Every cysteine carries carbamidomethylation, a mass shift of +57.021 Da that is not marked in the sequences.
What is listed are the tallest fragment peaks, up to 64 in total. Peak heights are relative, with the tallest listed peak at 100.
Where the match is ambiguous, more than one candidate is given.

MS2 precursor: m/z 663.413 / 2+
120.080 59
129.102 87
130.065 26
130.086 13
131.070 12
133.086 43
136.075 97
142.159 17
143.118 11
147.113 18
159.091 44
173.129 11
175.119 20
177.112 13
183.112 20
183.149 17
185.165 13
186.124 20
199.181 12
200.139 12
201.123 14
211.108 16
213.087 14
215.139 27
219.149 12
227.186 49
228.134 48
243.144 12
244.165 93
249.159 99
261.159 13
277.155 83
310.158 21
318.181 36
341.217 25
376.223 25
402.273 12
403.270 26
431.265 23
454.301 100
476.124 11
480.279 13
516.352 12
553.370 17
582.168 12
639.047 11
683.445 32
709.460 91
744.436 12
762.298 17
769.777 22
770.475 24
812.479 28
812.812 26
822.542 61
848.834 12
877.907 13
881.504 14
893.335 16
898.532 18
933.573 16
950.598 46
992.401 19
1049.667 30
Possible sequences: {"YLVQLGVVPLPK": "firm, 99%"}
Modifications: none
Cleavages seen: 8 of 11
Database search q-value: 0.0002
From protein: LD24696p (Ar4, Q7JVH6)
Location: 247-258
Measured neutral mass: 1324.811 Da
Peak identities: y1 at 147.113, y2 at 244.165, y4 at 454.301, y5 at 553.370, y7 at 709.460, y8 at 822.542, y9 at 950.598, y10 at 1049.667, b2 at 277.155, b3 at 376.223, y1-H2O at 129.102, y1-NH3 at 130.086, y9-NH3 at 933.573, a2 at 249.159, int. VQ-CO at 200.139, int. VQ at 228.134, int. LVQ at 341.217, immonium Y at 136.075

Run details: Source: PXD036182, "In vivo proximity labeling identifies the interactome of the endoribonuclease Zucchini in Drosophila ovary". The sample was obtained from Drosophila melanogaster. Recorded for this sample: material: ovary; extract: streptavidin-enriched biotinylated peptides. The digestion used trypsin. Which instrument and fragmentation? Orbitrap Eclipse and HCD.